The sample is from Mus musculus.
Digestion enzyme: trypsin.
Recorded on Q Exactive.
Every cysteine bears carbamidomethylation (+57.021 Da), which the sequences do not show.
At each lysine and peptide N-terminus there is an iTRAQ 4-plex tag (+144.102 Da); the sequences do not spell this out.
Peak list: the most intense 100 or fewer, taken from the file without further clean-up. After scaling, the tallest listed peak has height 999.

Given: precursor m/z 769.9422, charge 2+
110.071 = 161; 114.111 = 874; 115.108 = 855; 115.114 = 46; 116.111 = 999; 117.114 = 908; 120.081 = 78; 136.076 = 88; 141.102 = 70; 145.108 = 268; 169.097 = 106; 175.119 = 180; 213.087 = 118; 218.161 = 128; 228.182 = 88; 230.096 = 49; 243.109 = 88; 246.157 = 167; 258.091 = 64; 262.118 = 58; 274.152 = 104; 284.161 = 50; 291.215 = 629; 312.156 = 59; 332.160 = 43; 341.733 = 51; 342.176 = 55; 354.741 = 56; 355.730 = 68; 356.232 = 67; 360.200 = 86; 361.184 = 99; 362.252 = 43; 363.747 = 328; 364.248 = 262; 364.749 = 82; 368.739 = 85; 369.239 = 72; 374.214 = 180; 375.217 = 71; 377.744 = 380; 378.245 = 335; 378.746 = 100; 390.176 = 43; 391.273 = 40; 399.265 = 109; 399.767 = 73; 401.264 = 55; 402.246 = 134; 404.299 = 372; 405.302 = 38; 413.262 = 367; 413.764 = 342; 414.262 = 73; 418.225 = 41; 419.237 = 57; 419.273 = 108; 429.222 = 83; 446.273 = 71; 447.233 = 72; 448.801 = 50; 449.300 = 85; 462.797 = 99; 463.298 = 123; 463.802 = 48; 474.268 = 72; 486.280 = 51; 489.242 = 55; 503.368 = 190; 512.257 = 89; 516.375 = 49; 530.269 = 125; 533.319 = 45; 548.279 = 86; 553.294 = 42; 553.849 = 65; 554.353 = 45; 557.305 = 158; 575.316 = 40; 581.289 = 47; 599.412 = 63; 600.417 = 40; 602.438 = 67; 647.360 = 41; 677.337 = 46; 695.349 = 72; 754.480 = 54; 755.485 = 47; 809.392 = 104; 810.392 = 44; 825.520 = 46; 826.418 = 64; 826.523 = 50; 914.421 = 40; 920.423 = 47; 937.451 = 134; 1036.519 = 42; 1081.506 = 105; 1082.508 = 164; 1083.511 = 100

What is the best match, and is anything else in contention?
TNSTFNQVVLK (confident, 99%)

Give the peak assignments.
114.11 is tag reporter, 115.11 is tag reporter, 115.11 is tag reporter, 116.11 is tag reporter, 117.11 is tag reporter, 120.08 is Imm-F, 145.11 is cleaved tag, 218.16 is a1, 246.16 is b1, 291.22 is y1, 342.18 is int(NQV), 360.20 is b2, 390.18 is int(FNQ), 404.30 is y2, 405.30 is y2 iso1, 419.24 is a3, 429.22 is b3-H2O, 447.23 is b3, 503.37 is y3, 530.27 is b4-H2O, 548.28 is b4, 602.44 is y4, 677.34 is b5-H2O, 695.35 is b5, 809.39 is b6, 810.39 is b6 iso1, 920.42 is b7-NH3, 937.45 is b7, 1036.52 is b8